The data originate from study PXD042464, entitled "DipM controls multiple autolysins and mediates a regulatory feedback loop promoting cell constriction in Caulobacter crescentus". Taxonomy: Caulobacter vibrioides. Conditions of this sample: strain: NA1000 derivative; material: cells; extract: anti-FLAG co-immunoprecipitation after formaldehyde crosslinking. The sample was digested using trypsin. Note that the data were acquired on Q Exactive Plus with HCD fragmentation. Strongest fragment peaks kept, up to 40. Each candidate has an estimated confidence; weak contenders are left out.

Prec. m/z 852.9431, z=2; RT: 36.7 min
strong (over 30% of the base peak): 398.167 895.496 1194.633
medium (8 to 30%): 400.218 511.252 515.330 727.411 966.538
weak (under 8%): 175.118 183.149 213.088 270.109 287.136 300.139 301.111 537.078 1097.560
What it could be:
1. LPDGQPMAPAPDVAVAR [90%]
Elemental formula: C74H121N21O23S
Calculated mass: 1703.8665 Da
Mass error: +3.0 ppm
Intensity explained: 86%
Cleavages seen: 6 of 16
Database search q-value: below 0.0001
From protein: Transcriptional regulatory protein FlbD (flbD, P17899)
Protein positions: 363-379
Protein's organism: Caulobacter vibrioides
Identified fragments: y1 at 175.118, y5 at 515.330, y7 at 727.411, y9 at 895.496, y10 at 966.538, y12 at 1194.633, b5 at 511.252, a2 at 183.149, int(PD) at 213.088, int(PDG) at 270.109, int(PMA) at 300.139, int(PDGQ) at 398.167